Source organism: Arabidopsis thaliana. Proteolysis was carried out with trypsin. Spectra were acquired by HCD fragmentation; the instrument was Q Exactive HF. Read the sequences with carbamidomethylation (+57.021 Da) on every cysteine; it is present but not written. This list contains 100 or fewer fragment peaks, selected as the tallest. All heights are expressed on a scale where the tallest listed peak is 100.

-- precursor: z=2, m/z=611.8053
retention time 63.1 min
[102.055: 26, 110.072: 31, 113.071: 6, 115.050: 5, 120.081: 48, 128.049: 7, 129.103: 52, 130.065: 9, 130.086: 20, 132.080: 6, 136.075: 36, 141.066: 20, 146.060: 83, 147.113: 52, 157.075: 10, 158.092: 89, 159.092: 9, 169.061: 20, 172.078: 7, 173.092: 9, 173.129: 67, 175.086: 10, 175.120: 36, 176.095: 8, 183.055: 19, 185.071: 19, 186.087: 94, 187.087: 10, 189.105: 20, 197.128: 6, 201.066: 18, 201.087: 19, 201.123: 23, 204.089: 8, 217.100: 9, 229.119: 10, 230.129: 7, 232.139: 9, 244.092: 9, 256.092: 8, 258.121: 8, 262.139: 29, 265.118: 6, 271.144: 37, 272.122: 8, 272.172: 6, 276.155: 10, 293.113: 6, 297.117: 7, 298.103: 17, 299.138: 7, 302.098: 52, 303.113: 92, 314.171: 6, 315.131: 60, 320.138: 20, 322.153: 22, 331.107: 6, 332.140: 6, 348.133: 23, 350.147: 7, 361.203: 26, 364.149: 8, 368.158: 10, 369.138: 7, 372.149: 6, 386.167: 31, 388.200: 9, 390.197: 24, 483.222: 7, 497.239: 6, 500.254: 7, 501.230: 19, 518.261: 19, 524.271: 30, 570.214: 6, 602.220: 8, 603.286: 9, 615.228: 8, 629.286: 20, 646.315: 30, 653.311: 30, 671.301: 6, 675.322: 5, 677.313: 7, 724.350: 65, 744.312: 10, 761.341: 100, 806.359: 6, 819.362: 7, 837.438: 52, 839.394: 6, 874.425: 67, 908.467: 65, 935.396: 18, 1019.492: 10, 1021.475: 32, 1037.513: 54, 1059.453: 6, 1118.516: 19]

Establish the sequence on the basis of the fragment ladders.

The 2+ precursor ion, m/z 611.8053, has neutral mass 1221.596 Da.

The y ladder begins at 19.018 (water plus a proton) and is read from the C-terminus:
y1 147.113: +128.095 = K
y2 262.139: +115.026 = a gap consistent with D
y3 361.203: +99.064 = V
y4 524.271: +163.068 = Y
y5 653.311: +129.040 = E
y6 724.350: +71.039 = A
y7 837.438: +113.088 = L/I
y8 908.467: +71.029 = A
y9 1037.513: +129.046 = E
Last y -> MH+ (whole peptide): 185.09 = possibly A + N, or G + Q (order not shown)

Stepping through the b ions from the N-terminus, beginning from a proton (1.007):
b2 186.087: +185.080 = possibly A + N, or G + Q (order not shown)
b3 315.131: +129.044 = E
b4 386.167: +71.036 = A

From these steps alone: [185.080 Da]EALAEYV[115.026 Da]K. Any L could be I.

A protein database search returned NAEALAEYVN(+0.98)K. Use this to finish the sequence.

185.080: NA, 185.080 by calculation
115.026: N(+0.98), 115.027 by calculation
Whole peptide: calculated 1221.588 Da, measured 1221.596.

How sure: highly likely
Labelled peaks: 102.06 [immonium E], 129.10 [y1-H2O+], 130.09 [y1-NH3+], 136.08 [immonium Y], 147.11 [y1+], 158.09 [a2+], 169.06 [b2-NH3+], 186.09 [b2+], 262.14 [y2+], 272.12 [internal AEA], 297.12 [b3-H2O+], 298.10 [b3-NH3+], 314.17 [internal EAL], 315.13 [b3+], 361.20 [y3+], 364.15 [internal AEY], 368.16 [b4-H2O+], 369.14 [b4-NH3+], 386.17 [b4+], 524.27 [y4+], 603.29 [parent-NH3++], 653.31 [y5+], 724.35 [y6+], 837.44 [y7+], 908.47 [y8+], 1019.49 [y9-H2O+], 1037.51 [y9+], 1059.45 [b10-NH3+]